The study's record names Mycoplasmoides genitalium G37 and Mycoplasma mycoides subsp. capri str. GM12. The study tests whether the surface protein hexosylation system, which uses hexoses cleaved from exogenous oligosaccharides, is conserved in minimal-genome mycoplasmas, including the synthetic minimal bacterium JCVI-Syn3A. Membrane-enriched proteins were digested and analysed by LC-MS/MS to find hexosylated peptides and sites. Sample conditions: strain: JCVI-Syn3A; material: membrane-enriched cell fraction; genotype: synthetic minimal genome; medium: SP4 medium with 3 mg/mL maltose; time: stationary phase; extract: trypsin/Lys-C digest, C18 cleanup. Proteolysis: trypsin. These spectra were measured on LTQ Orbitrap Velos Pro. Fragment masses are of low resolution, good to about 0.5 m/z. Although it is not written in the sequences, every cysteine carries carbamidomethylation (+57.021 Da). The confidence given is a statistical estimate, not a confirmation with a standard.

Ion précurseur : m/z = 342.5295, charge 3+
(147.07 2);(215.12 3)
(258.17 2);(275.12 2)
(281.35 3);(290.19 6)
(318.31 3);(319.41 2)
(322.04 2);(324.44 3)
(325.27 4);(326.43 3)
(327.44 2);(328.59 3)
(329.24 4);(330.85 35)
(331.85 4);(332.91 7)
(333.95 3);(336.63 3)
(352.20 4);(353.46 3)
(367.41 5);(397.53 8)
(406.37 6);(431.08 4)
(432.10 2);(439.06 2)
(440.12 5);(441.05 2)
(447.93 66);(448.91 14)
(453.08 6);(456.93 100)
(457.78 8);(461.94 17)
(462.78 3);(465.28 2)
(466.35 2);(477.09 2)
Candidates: {"ITHLNTAQK": "99%"}
Modifications: none
Calculated mass: 1024.5665 Da
Precursor mass error: +0.1 ppm
Explained intensity: 48%
Backbone bonds with an ion: 3 of 8
Protein: Small ribosomal subunit protein uS2 (rpsB, A0AAE2JTD0)
Residues: 48-56
Measured neutral mass: 1024.567 Da
Peptide ends: one end was not made by the enzyme
Order not shown by the fragments: T2-H3, N5-K9
Interpreted peaks:
352.20 b3+
447.93 y8-H2O++
456.93 y8++
465.28 b4+